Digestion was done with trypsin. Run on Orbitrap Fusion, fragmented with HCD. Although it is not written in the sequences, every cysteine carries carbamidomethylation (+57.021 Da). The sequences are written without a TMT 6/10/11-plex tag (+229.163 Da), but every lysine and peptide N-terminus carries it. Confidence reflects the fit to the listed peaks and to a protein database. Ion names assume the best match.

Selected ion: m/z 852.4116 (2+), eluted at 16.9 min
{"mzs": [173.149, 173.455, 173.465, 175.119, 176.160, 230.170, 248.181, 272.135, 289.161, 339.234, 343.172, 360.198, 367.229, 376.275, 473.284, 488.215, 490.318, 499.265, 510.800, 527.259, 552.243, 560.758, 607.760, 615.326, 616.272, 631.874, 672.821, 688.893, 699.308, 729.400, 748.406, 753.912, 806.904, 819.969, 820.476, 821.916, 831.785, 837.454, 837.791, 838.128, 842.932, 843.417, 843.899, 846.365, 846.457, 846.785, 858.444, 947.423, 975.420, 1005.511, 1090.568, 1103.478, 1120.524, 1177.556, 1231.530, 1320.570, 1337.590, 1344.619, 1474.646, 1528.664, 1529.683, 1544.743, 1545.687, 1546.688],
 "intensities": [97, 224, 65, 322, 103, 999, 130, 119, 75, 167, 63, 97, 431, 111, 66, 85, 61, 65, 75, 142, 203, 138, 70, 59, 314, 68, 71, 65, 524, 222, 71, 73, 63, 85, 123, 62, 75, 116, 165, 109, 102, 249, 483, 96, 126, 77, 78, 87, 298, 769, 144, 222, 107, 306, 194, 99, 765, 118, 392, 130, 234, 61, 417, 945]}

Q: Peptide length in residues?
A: It contains 12 residues.

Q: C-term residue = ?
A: Arginine, symbol R.

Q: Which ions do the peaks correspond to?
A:
- whole tag, 230.170
- y8, 1005.511
- y11, 1337.590
- b4, 699.308
- precursor-NH3++, 843.899
- b1, 367.229
- y1, 175.119
- b8++, 616.272
- y10, 1177.556
- b6, 975.420
- b7, 1103.478
- y6, 729.400
- b7++, 552.243
- b8, 1231.530
- a1, 339.234
- b2, 527.259
- y2-NH3, 272.135
- b9, 1344.619
- y11-NH3, 1320.570
- y3, 360.198
- a6, 947.423
- b6++, 488.215
- y7, 858.444
- y2, 289.161
- b8-NH3++, 607.760
- y4, 473.284
- a2, 499.265
- y3-NH3, 343.172

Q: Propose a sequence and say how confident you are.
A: HCGDFEQQLANR, probability 99%